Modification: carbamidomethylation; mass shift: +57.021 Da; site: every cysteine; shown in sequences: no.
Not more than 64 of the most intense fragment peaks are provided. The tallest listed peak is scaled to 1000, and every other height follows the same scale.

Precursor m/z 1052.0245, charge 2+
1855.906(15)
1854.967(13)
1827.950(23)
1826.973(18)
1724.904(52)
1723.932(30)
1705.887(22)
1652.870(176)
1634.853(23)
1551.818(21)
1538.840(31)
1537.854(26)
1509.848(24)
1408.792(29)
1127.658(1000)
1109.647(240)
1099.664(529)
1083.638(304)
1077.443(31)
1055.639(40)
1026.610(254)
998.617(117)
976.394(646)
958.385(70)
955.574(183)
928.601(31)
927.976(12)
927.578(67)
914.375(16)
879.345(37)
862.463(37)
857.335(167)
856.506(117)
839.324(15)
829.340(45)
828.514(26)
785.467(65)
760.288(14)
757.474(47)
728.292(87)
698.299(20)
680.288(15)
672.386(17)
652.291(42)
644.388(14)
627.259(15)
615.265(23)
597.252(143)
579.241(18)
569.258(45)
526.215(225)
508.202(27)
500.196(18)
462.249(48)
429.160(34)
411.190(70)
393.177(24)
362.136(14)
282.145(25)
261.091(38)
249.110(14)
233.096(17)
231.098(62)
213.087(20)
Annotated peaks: [(249.110, "y2 +ET"), (879.345, "y8"), (976.394, "y9 +P"), (1077.443, "y10 +T"), (462.249, "b4"), (672.386, "b6 +PL"), (785.467, "b7 +I"), (856.506, "b8 +A"), (955.574, "b9 +V"), (1026.610, "b10 +A"), (1127.658, "b11 +T"), (1408.792, "b14 +PPS"), (1537.854, "b15 +E"), (1652.870, "b16 +D"), (1723.932, "b17 +A"), (862.463, "b17²⁺"), (1854.967, "b18 +M"), (927.976, "b18²⁺"), (231.098, "y2-H2O"), (362.136, "y3-H2O"), (958.385, "y9-H2O"), (1109.647, "b11-H2O"), (1634.853, "b16-H2O"), (1705.887, "b17-H2O"), (644.388, "a6"), (757.474, "a7"), (828.514, "a8"), (927.578, "a9"), (998.617, "a10"), (1099.664, "a11"), (1509.848, "a15"), (233.096, "ME-CO internal"), (261.091, "ME internal"), (282.145, "PPS internal"), (411.190, "PPSE internal"), (429.160, "PSED internal"), (526.215, "PPSED internal"), (597.252, "PPSEDA internal")]
Matches:
#1 FASRPLIAVATPPSEDAMET (prob. 99%)
Mods: none
Chemical formula: C92H147N23O31S
Theoretical neutral mass: 2102.0354 Da
Mass error: -0.5 ppm
Share of listed intensity explained: 80%
Cleavages seen: 13 of 19
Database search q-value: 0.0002
Species: Trichoplusia ni
Measured neutral mass: 2102.034 Da
Order taken from the database: F1-R4, P5-L6, P13-S14, E19-T20

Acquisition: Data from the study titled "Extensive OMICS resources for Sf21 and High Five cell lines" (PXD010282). The study's record names Spodoptera frugiperda and Trichoplusia ni. Sample conditions: strain: High Five; material: cells; extract: tryptic peptides, high pH reversed-phase prefractionated; method: MaxQuant Andromeda peak list, HCD FTMS. Enzyme: trypsin. Note that fragments of known charge are reported as if singly charged.